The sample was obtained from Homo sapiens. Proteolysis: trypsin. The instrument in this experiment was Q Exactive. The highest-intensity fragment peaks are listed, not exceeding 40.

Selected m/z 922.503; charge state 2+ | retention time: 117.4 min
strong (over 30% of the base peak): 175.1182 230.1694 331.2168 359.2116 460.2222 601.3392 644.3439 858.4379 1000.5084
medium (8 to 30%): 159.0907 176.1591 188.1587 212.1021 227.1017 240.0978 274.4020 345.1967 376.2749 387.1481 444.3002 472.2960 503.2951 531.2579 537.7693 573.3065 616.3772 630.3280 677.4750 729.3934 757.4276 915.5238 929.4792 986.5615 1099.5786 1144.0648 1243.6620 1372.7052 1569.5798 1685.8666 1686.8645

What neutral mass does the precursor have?
Subtract 1.00728 from the m/z and multiply the result by 2: 1842.991 Da.

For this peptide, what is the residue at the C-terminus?
R (arginine).

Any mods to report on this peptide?
The answer is yes: a TMT 6/10/11-plex tag on the N-terminus.

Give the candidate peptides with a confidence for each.
[TMT6plex]-EIEQEAAVELSQLR (firm)

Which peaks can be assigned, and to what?
175.1182  y1
230.1694  intact tag
331.2168  a1
359.2116  b1
387.1481  EQE internal
444.3002  a2
472.2960  b2
503.2951  y4
601.3392  b3
616.3772  y5
729.3934  b4
858.4379  b5
915.5238  y8
929.4792  b6
986.5615  y9
1000.5084  b7
1099.5786  b8
1243.6620  y11
1372.7052  y12

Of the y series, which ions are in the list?
y1, y4, y5, y8, y9, y11 and y12.

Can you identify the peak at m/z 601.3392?
At m/z 601.3392: b3, corresponding to the first 3 residues (EIE), charge 1+.